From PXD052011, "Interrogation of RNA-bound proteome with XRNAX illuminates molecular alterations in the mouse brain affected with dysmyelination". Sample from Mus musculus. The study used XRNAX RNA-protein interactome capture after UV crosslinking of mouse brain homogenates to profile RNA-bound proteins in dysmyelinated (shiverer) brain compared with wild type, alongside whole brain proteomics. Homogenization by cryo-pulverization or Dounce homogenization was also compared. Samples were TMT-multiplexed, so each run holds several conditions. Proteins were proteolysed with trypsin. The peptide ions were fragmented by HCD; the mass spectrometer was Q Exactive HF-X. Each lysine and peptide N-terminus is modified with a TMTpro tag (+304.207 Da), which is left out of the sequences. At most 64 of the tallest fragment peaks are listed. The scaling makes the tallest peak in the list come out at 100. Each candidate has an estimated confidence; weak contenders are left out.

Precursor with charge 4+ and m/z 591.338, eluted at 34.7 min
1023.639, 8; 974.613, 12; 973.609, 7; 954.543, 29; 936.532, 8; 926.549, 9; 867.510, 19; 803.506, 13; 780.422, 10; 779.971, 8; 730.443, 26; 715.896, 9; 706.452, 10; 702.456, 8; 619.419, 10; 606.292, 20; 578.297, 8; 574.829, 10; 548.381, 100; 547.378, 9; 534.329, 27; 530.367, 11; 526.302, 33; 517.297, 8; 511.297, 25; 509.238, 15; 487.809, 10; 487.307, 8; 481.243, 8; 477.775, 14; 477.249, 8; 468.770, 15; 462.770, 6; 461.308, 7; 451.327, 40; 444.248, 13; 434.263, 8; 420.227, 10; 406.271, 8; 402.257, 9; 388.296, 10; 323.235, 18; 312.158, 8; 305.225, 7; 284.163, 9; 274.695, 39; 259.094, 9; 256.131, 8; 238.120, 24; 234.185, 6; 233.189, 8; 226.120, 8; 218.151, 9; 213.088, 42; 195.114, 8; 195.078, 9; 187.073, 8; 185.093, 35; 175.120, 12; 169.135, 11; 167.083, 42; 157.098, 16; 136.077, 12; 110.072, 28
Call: TQPVHSPPPQGEPSAPK
Chance of being right: 99%
Mods: only the fixed ones
Chemical formula: C93[13C]14H170N24[15N]4O31
Calculated monoisotopic mass: 2361.2938 Da
Intensity explained: 67%
Bonds covered: 13 of 16
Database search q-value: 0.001
Source protein: Neural cell adhesion molecule 1 (Ncam1, A0A0A6YY91)
Residues: 564-580
Organism: Mus musculus
Identified fragments: 451.327 is y1; 548.381 is y2; 274.695 is y2++; 619.419 is y3; 706.452 is y4; 803.506 is y5; 402.257 is y5++; 406.271 is b1; 534.329 is b2; 730.443 is b4; 867.510 is b5; 434.263 is b5++; 954.543 is b6; 477.775 is b6++; 526.302 is b7++; 574.829 is b8++; 715.896 is b11++; 780.422 is b12++; 530.367 is y2-H2O; 517.297 is b2-NH3; 936.532 is b6-H2O; 468.770 is b6-H2O++; 702.456 is a4; 926.549 is a6; 157.098 is SP-CO internal; 167.083 is SP-H2O internal; 185.093 is SP internal; 187.073 is GE internal; 195.114 is PP internal; 226.120 is QP internal; 238.120 is PSA-H2O internal; 256.131 is PSA internal; 420.227 is PPPQ internal; 477.249 is PPPQG internal; 110.072 is imm H